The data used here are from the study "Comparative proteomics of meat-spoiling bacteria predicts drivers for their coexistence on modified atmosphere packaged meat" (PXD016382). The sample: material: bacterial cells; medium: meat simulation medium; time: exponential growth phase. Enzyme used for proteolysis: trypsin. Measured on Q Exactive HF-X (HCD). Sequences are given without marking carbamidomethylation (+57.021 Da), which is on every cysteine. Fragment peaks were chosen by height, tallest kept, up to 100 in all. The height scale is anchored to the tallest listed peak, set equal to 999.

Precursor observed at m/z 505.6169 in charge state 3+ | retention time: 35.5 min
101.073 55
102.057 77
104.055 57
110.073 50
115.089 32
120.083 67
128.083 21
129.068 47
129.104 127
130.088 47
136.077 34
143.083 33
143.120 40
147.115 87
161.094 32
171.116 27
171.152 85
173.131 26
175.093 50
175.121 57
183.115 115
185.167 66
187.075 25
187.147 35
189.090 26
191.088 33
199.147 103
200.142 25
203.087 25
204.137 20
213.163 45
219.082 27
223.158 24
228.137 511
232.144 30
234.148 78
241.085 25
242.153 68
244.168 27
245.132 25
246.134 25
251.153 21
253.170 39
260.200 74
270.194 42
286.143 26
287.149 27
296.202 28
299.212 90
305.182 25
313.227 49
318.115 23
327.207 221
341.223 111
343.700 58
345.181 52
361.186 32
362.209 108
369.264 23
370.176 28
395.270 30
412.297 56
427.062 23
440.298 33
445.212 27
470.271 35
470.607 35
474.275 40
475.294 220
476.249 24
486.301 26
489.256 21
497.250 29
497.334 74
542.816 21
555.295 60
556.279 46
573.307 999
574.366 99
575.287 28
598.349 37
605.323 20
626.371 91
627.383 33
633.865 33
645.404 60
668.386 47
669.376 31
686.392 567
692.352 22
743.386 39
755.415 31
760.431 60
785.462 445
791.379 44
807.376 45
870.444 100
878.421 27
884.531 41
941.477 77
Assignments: imm Q = 101.073, imm E = 102.057, y1-H2O = 129.104, y1-NH3 = 130.088, y1 = 147.115, y2 = 234.148, b2-NH3 = 253.170, b2 = 270.194, y3-NH3 = 345.181, y3 = 362.209, b3 = 369.264, y4 = 475.294, y5 = 574.366, b5 = 626.371, y6 = 645.404, b6 = 755.415, y7 = 760.431, b7 = 870.444, b8 = 941.477
Sequence: LRVQEEDAVIQSK (firm, 99%)
PTMs: none; Molecular formula: C64H111N19O23; Matched intensity: 20%; Neutral mass: 1513.829 Da